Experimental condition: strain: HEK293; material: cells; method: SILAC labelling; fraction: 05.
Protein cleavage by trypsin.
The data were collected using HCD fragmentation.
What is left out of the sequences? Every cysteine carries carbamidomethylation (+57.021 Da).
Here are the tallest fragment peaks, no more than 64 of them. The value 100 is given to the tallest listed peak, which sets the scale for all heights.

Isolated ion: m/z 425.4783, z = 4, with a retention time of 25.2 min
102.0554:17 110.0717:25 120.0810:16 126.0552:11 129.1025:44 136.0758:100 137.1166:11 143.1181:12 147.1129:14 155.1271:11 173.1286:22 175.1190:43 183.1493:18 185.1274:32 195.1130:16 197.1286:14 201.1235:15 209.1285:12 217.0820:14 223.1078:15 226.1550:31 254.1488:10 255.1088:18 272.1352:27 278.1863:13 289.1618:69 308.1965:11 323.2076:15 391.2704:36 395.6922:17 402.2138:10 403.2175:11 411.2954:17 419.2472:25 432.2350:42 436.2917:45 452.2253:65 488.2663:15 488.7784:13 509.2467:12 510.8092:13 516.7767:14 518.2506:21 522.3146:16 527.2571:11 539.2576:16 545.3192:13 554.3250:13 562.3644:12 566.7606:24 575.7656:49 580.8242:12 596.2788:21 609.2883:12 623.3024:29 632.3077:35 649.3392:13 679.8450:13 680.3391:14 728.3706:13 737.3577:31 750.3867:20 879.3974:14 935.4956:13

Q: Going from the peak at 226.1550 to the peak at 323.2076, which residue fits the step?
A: They sit 97.0526 apart, and that matches proline (P) (residue mass 97.0528).

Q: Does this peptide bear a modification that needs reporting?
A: No reportable modification.

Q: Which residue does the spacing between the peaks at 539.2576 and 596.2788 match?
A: The gap amounts to 57.0212; the matching residue is glycine (G) at residue mass 57.0215.

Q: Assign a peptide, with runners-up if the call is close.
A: KPPLLDRPGEGSYNR
Confidence: 99%

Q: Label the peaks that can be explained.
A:
* 102.0554 = E immonium
* 136.0758 = Y immonium
* 175.1190 = y1
* 195.1130 = int PP
* 209.1285 = b2-NH3
* 226.1550 = b2
* 272.1352 = y2-NH3
* 289.1618 = y2
* 308.1965 = int PPL
* 323.2076 = b3
* 436.2917 = b4
* 452.2253 = y3
* 509.2467 = y9-H2O++
* 518.2506 = y9++
* 539.2576 = y4
* 566.7606 = y10-H2O++
* 575.7656 = y10++
* 580.8242 = b11++
* 596.2788 = y5
* 623.3024 = y11-H2O++
* 632.3077 = y11++
* 679.8450 = y12-H2O++
* 680.3391 = y12-NH3++
* 728.3706 = y13-H2O++
* 879.3974 = y8